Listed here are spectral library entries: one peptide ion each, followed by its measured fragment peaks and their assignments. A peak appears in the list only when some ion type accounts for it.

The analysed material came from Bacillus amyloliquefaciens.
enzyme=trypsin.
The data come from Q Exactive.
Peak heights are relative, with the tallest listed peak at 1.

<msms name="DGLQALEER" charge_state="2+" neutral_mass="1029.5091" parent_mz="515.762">
<mzs>101.07 102.06 173.06 175.12 286.14 304.16 364.19 364.69 433.20 546.29 617.32 728.36 745.39</mzs>
<intensities>0.12 0.13 0.13 0.37 0.11 0.20 0.18 0.08 0.21 0.31 1.00 0.50 0.75</intensities>
<label>"Q immonium" "E immonium" "b2" "y1" "b3" "y2" "y6-H2O^2+" "y6-NH3^2+" "y3" "y4" "y5" "y6-NH3" "y6"</label>
</msms>
How sure: confident, 99%

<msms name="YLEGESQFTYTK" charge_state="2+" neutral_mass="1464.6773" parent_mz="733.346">
<mzs>129.10 136.08 248.16 249.16 277.16 512.27 659.34 874.42 1003.46 1060.49 1171.52 1189.54</mzs>
<intensities>0.05 1.00 0.07 0.80 0.26 0.14 0.05 0.07 0.04 0.21 0.07 0.32</intensities>
<label>"y1-H2O" "Y immonium" "y2" "a2" "b2" "y4" "y5" "y7" "y8" "y9" "y10-H2O" "y10"</label>
</msms>
How sure: confident, 99%

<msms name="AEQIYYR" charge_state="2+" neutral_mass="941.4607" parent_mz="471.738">
<mzs>101.07 102.06 112.09 136.08 158.09 173.09 175.12 201.09 321.16 329.15 338.18 484.22 501.25 614.33 725.36 742.39</mzs>
<intensities>0.40 0.49 0.07 0.56 0.06 1.00 0.57 0.44 0.20 0.10 0.38 0.08 0.84 0.77 0.32 0.83</intensities>
<label>"Q immonium" "E immonium" "R-NH3 immonium" "Y immonium" "y1-NH3" "a2" "y1" "b2" "y2-NH3" "b3" "y2" "y3-NH3" "y3" "y4" "y5-NH3" "y5"</label>
</msms>
How sure: confident, 99%